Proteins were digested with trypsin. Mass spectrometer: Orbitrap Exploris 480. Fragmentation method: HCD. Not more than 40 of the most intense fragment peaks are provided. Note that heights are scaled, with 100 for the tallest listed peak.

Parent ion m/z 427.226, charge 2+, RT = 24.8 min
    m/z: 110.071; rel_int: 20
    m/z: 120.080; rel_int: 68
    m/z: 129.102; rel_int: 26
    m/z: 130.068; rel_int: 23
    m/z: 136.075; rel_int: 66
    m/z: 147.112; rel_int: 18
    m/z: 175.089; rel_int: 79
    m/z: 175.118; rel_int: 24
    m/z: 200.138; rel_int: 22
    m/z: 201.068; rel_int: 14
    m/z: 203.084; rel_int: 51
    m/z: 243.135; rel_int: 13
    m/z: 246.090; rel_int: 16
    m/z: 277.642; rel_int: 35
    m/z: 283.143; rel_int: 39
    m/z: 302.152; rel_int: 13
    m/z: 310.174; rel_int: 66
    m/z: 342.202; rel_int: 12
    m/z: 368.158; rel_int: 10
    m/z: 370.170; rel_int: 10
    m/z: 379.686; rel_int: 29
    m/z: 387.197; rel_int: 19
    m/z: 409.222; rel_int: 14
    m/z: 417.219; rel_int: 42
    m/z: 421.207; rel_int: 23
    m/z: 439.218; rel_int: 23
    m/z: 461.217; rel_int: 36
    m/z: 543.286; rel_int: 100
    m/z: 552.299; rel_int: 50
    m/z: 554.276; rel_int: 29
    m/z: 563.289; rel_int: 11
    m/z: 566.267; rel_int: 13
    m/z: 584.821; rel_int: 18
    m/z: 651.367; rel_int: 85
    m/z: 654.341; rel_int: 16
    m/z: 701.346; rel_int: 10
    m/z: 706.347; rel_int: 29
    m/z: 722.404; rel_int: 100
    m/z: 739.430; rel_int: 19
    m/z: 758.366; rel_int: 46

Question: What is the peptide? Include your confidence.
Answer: MAVIEYK 0.99

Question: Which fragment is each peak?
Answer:
722.404  y6
651.367  y5
175.089  a2
136.075  imm Y
310.174  y2
203.084  b2
552.299  y4
129.102  y1-H2O
421.207  y3-H2O
439.218  y3
147.112  y1
302.152  b3
342.202  int(VIE)
Further peaks fit a co-eluting peptide: MNLYGFHGGQR/3 at m/z 427.20, with y1 175.118, b2 246.090, y4 417.219, y5 554.276, y6 701.346, y7 758.366